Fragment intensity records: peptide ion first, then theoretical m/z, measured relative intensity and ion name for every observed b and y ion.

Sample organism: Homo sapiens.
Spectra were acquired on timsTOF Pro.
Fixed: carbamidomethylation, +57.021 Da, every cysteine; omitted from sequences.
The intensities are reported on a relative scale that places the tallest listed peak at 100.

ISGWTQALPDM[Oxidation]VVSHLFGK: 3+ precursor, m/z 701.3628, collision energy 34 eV
344.6925 : 67% <y6 2+>
351.2027 : 100% <y3>
444.2242 : 13% <b4>
517.2786 : 80% <y9 2+>
545.2719 : 85% <b5>
601.3456 : 59% <y5>
623.3184 : 63% <y11 2+>
673.3304 : 67% <b6>
679.8605 : 78% <y12 2+>
688.3777 : 71% <y6>
715.3790 : 65% <y13 2+>
744.3675 : 73% <b7>
779.4083 : 27% <y14 2+>
787.4461 : 59% <y7>
829.9322 : 80% <y15 2+>
857.4516 : 42% <b8>
886.5145 : 49% <y8>
922.9718 : 96% <y16 2+>
951.4825 : 87% <y17 2+>
994.9986 : 46% <y18 2+>
1033.5499 : 73% <y9>
1245.6296 : 27% <y11>
1358.7137 : 13% <y12>

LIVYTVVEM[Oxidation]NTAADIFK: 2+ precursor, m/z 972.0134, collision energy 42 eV
227.1754 : 63% <b2>
294.1812 : 95% <y2>
326.2438 : 69% <b3>
407.2653 : 42% <y3>
489.3072 : 100% <b4>
522.2922 : 42% <y4>
590.3548 : 97% <b5>
593.3293 : 68% <y5>
664.3665 : 25% <y6>
689.4232 : 66% <b6>
765.4141 : 34% <y7>
788.4916 : 60% <b7>
879.4570 : 33% <y8>
917.5342 : 59% <b8>
1026.4924 : 41% <y9>
1064.5697 : 26% <b9>
1155.5350 : 47% <y10>
1254.6035 : 38% <y11>
1279.6603 : 29% <b11>
1353.6719 : 18% <y12>
1454.7196 : 14% <y13>
1617.7828 : 21% <y14>

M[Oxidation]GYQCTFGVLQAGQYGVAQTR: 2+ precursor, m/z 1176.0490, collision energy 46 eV
276.1666 : 40% <y2>
368.1275 : 48% <b3>
404.2252 : 34% <y3>
475.2623 : 100% <y4>
496.1860 : 43% <b4>
574.3307 : 14% <y5>
631.3522 : 36% <y6>
656.2167 : 38% <b5>
757.2644 : 16% <b6>
794.4155 : 28% <y7>
904.3328 : 14% <b7>
961.3542 : 40% <b8>
979.4955 : 52% <y9>
1050.5327 : 59% <y10>
1060.4226 : 15% <b9>
1173.5067 : 8% <b10>
1178.5913 : 34% <y11>
1291.6753 : 28% <y12>
1301.5653 : 26% <b11>
1372.6024 : 33% <b12>
1390.7438 : 8% <y13>
1447.7653 : 18% <y14>
1557.6825 : 31% <b14>
1594.8336 : 24% <y15>

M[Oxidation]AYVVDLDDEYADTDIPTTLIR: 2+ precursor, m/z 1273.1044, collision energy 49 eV
219.0798 : 3% <b2>
288.2030 : 5% <y2>
382.1431 : 27% <b3>
401.2871 : 16% <y3>
481.2115 : 32% <b4>
502.3347 : 13% <y4>
580.2800 : 26% <b5>
603.3824 : 7% <y5>
695.3069 : 15% <b6>
700.4352 : 100% <y6>
808.3909 : 7% <b7>
813.5193 : 10% <y7>
923.4179 : 5% <b8>
928.5462 : 5% <y8>
1029.5939 : 3% <y9>
1038.4448 : 6% <b9>
1144.6208 : 8% <y10>
1167.4874 : 4% <b10>
1215.6580 : 7% <y11>
1330.5508 : 8% <b11>
1378.7213 : 2% <y12>
1401.5879 : 1% <b12>
1507.7639 : 5% <y13>
1516.6149 : 4% <b13>
1617.6625 : 1% <b14>

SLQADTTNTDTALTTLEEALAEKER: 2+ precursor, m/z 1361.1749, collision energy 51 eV
304.1616 : 53% <y2>
400.2191 : 31% <b4>
432.2565 : 90% <y3>
632.3362 : 59% <y5>
717.3414 : 72% <b7>
745.4203 : 37% <y6>
816.4574 : 100% <y7>
1389.7220 : 16% <y12>
1502.8060 : 38% <y13>

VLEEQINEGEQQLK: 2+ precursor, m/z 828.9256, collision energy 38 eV
260.1969 : 76% <y2>
342.2024 : 51% <b3>
388.2554 : 70% <y3>
471.2449 : 13% <b4>
516.3140 : 23% <y4>
599.3035 : 31% <b5>
645.3566 : 44% <y5>
702.3781 : 48% <y6>
712.3876 : 32% <b6>
826.4305 : 23% <b7>
831.4207 : 43% <y7>
945.4636 : 100% <y8>
955.4731 : 42% <b8>
1058.5476 : 42% <y9>
1186.6062 : 12% <y10>
1269.5957 : 55% <b11>
1315.6488 : 47% <y11>
1397.6543 : 22% <b12>
1444.6914 : 38% <y12>

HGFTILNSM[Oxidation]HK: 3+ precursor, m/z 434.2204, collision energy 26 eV
342.1561 : 53% <b3>
373.1867 : 80% <y6 2+>
443.2037 : 100% <b4>
518.2391 : 20% <y4>
556.2878 : 35% <b5>
632.2820 : 32% <y5>
745.3661 : 27% <y6>